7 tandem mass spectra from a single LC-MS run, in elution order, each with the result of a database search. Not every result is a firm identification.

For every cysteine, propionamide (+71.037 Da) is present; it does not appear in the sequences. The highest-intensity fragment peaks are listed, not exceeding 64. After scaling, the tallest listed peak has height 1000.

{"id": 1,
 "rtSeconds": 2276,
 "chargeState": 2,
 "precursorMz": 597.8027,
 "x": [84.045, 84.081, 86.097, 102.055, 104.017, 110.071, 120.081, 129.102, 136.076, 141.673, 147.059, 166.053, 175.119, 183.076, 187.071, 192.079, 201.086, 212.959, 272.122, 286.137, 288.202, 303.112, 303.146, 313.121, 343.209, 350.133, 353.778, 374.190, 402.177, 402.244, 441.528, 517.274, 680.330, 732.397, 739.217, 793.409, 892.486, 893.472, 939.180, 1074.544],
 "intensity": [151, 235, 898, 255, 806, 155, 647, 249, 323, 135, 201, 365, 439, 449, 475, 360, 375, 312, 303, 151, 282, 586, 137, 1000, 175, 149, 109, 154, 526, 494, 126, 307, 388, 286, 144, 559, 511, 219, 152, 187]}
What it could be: {"CQVIYN[Deamidated]GGIR": "very high"}
Modifications: deamidation on N6; Theoretical neutral mass: 1193.5863 Da; Organism: Bos taurus
Marked peaks: y1+ (175.119) | y2+ (288.202) | y4+ (402.244) | y5+ (517.274) | y6+ (680.330) | y7+ (793.409) | y8+ (892.486) | b2+ (303.112) | b3+ (402.177) | a1+ (147.059) | a3+ (374.190) | immonium Q-NH3 (84.045) | immonium L/I (86.097) | immonium Y (136.076)

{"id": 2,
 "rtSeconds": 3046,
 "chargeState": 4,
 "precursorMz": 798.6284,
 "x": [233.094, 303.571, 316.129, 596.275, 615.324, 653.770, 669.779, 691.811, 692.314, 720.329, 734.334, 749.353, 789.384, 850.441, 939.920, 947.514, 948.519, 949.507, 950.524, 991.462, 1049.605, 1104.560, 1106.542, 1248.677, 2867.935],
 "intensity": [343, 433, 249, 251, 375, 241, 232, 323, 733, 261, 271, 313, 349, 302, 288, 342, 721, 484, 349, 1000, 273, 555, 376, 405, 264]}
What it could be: {"MTTASSPHNPQSTVDLGAQYITCTPHYAK selected as M+1": "low"}
Marked peaks: y5+ (615.324) | y8+ (991.462) | b2+ (233.094) | b14++ (720.329) | b3-H2O+ (316.129)

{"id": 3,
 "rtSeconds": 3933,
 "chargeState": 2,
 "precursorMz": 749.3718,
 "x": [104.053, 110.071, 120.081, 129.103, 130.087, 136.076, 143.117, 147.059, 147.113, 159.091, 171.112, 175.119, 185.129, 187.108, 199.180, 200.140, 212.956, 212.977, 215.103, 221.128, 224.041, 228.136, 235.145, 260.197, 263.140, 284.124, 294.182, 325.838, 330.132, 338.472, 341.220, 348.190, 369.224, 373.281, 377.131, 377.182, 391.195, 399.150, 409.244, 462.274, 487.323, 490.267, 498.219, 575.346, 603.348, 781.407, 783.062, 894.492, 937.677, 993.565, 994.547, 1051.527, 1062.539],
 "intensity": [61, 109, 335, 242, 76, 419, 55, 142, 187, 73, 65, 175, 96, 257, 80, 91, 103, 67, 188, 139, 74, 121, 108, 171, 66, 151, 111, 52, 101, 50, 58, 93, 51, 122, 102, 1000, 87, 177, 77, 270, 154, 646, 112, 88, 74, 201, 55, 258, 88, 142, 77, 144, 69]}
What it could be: {"DVDCVITTGEVFK selected as M+1": "very high"}
Modifications: only the fixed ones; Theoretical neutral mass: 1495.7228 Da
Marked peaks: y1+ (147.113) | y2+ (294.182) | y7+ (781.407) | y8+ (894.492) | y9+ (993.565) | b2+ (215.103) | b3+ (330.132) | y1-H2O+ (129.103) | y1-NH3+ (130.087) | a2+ (187.108) | immonium F (120.081)

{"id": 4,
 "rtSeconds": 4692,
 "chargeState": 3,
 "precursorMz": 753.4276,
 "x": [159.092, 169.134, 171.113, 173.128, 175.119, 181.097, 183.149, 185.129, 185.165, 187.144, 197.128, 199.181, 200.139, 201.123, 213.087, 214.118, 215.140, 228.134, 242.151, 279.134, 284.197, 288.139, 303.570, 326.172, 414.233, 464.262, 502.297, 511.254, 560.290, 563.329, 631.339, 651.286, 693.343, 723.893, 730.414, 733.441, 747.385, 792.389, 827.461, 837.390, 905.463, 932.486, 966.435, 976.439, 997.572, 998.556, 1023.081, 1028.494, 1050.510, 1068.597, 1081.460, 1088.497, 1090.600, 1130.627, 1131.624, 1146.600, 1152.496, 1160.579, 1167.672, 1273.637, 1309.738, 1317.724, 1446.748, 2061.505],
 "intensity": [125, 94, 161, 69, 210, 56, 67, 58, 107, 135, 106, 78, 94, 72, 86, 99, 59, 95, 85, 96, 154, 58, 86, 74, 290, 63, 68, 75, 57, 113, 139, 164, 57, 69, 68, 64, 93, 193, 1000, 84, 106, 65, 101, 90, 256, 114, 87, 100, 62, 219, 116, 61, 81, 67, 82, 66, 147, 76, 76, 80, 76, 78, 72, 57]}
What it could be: {"GGVSNLVAIHAAVAGLPVEEVVR selected as M+1": "very high"}
Modifications: none; Theoretical neutral mass: 2256.2590 Da; Organism: Bos taurus
Marked peaks: y1+ (175.119) | y4+ (502.297) | y5+ (631.339) | y6+ (730.414) | y7+ (827.461) | y7++ (414.233) | y9+ (997.572) | y10+ (1068.597) | y11+ (1167.672) | y13+ (1309.738) | b3+ (214.118) | b12+ (1090.600) | b15+ (1317.724) | b6-NH3+ (511.254) | int VAG (228.134) | int AAV (242.151) | int LVA (284.197) | int PVE (326.172)

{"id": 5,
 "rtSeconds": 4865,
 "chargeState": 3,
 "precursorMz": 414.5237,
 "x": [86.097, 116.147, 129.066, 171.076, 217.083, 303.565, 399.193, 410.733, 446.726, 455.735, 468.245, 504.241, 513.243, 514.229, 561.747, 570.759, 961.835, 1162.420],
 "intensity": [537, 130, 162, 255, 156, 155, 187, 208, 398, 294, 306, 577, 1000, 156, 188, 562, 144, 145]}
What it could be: no reliable match

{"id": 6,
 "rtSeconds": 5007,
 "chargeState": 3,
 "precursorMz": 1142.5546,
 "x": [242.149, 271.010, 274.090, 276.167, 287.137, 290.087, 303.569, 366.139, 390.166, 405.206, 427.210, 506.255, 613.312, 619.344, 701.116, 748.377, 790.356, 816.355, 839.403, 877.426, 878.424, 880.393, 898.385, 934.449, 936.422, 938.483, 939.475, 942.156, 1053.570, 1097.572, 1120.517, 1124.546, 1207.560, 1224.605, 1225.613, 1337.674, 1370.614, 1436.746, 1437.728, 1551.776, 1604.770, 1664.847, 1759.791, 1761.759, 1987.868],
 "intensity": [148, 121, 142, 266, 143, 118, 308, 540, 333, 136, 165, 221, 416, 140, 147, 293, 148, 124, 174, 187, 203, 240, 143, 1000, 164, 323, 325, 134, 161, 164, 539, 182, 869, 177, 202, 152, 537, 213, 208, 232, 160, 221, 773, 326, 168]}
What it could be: {"LGALEEPEVTGQLVDLPEYYSWGEELTETR selected as M+2": "very high"}
Modifications: none; Theoretical neutral mass: 3422.6406 Da; Organism: Bos taurus
Marked peaks: y2+ (276.167) | y3+ (405.206) | y4+ (506.255) | y5+ (619.344) | y6+ (748.377) | y7+ (877.426) | y8+ (934.449) | y9+ (1120.517) | y10+ (1207.560) | y11+ (1370.614) | y14+ (1759.791) | y14++ (880.393) | y16+ (1987.868) | b3+ (242.149) | b6+ (613.312) | b8+ (839.403) | b9+ (938.483) | b12+ (1224.605) | b13+ (1337.674) | b14+ (1436.746) | b15+ (1551.776) | b16+ (1664.847) | int PEY (390.166) | y7+ isotope (878.424) | b12+ isotope (1225.613)

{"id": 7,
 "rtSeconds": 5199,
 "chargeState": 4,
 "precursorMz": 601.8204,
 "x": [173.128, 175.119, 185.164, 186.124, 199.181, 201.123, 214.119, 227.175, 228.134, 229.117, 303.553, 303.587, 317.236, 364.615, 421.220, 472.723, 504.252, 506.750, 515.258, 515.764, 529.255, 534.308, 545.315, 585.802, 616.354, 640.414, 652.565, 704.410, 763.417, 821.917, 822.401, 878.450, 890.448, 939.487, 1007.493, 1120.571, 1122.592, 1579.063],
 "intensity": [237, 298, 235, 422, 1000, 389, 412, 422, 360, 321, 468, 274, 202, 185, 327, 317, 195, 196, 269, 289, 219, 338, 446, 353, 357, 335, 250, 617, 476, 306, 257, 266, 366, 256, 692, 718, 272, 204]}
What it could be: {"LLNVSPHGTNHLIEDFAALWR selected as M+1": "very high"}
Modifications: none; Theoretical neutral mass: 2402.2495 Da; Organism: Bos taurus
Marked peaks: y1+ (175.119) | y4+ (545.315) | y5+ (616.354) | y6+ (763.417) | y7+ (878.450) | y8+ (1007.493) | y8++ (504.252) | y9+ (1120.571) | y14++ (821.917) | y15++ (890.448) | b2+ (227.175) | b11++ (585.802) | a2+ (199.181) | int NV-CO (186.124) | int NV (214.119) | int LN (228.134) | int VSPH (421.220)

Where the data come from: Derived from Bos taurus. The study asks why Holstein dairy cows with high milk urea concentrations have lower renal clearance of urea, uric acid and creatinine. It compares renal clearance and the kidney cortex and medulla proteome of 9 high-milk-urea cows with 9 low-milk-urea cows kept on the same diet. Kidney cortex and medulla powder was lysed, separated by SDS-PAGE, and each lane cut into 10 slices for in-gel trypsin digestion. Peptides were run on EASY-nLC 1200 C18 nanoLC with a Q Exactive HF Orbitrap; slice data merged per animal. Recorded for this sample: strain: German Holstein; material: kidney cortex and medulla; medium: total mixed ration, 15% crude protein. Proteins were digested with trypsin. What were the spectra measured on? Q Exactive HF.